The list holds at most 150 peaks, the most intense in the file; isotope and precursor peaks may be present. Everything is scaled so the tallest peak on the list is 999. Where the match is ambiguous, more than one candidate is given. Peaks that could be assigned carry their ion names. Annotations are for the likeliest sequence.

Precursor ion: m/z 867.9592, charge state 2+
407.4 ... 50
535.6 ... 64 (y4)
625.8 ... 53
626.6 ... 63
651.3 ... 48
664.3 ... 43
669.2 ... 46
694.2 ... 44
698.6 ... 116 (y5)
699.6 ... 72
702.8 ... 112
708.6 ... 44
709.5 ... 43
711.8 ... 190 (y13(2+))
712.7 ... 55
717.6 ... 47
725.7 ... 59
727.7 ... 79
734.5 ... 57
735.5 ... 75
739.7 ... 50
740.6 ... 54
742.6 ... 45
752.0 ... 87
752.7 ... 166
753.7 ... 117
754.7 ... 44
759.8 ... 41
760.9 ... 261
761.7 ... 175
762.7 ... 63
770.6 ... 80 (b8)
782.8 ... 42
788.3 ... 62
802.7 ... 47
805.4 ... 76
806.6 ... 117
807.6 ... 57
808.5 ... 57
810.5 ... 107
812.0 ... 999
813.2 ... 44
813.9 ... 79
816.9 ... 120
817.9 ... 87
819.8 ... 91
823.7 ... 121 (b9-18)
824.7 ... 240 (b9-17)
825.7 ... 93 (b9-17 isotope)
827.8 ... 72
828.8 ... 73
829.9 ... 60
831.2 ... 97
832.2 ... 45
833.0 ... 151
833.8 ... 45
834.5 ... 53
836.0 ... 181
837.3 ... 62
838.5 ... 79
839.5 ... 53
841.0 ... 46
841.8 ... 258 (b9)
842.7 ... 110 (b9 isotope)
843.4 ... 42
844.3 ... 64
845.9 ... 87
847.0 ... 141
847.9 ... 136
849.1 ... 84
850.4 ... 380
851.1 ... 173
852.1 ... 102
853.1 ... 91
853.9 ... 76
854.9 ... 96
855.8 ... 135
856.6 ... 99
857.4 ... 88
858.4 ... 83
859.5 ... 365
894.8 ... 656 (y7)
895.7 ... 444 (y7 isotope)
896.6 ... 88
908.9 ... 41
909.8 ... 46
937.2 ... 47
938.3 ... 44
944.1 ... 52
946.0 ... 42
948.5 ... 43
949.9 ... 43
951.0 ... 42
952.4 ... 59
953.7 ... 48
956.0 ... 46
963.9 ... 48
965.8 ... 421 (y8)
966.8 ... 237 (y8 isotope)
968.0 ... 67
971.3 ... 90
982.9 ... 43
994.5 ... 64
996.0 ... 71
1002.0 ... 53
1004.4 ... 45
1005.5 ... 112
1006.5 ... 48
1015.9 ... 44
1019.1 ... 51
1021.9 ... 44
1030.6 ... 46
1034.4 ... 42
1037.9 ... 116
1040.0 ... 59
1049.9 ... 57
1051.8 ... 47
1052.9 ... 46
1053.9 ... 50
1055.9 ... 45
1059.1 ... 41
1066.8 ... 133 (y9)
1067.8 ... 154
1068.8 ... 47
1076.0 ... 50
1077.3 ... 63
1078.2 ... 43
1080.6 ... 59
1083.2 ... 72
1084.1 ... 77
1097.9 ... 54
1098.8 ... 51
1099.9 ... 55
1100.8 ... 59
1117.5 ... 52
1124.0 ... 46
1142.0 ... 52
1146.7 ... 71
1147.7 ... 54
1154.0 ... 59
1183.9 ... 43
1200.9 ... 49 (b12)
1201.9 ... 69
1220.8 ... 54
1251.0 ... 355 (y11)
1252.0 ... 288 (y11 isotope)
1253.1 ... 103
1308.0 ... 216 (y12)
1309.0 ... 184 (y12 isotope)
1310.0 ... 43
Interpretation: VDVNGPSTAPVYQFLK, 99%
PTMs: none | Intensity explained: 28% | Bonds covered: 8 of 15 | Precursor neutral mass: 1733.904 Da

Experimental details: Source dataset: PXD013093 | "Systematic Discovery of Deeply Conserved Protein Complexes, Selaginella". This one is from Selaginella moellendorffii. Sample conditions: run type: fraction series; material: green tissue; extract: native protein extract, size exclusion chromatography; fraction: SEC fraction 20. The protease used was trypsin. The mass spectrometer used for acquisition was Orbitrap Fusion Lumos. Fragments were measured at unit resolution, so match them within 0.5 m/z.